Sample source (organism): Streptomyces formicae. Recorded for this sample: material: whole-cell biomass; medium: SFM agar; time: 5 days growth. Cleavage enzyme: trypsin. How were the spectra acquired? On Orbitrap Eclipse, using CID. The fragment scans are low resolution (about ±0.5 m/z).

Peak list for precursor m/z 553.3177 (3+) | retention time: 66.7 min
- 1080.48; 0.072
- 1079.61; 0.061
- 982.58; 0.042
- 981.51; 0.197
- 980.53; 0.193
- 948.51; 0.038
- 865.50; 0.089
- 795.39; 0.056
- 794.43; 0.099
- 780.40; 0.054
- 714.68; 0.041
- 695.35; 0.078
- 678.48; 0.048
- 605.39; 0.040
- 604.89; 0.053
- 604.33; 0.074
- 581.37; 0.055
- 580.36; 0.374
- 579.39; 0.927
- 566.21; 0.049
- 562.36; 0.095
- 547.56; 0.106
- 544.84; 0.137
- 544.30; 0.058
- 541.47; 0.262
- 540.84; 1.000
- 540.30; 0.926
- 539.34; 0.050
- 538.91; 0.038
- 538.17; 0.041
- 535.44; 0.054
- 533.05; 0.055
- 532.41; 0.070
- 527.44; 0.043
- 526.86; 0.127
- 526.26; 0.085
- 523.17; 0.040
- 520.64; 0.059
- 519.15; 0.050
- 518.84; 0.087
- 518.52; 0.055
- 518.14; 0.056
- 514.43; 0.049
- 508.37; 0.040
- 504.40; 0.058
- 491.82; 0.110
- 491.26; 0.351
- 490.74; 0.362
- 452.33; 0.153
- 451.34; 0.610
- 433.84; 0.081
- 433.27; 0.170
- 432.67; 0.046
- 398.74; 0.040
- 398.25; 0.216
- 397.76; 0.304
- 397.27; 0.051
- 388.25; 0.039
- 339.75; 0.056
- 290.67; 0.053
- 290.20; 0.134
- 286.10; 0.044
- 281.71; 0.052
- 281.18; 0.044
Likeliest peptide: [TMTpro]-ENFVADVQK[TMTpro]
Posterior probability: 98%
Precursor mass error: -1.2 ppm; Bond coverage: 6 of 8; Organism: Streptomyces formicae; Precursor neutral mass: 1656.931 Da
Peak labels: 290.20 y2(2+); 339.75 y3(2+); 397.27 y4(2+); 451.34 y1; 452.33 y1 iso1; 490.74 b6(2+); 540.30 b7(2+); 562.36 y2-NH3; 579.39 y2; 580.36 y2 iso1; 678.48 y3; 695.35 b3; 794.43 b4; 795.39 b4 iso1; 865.50 b5; 980.53 b6; 1079.61 b7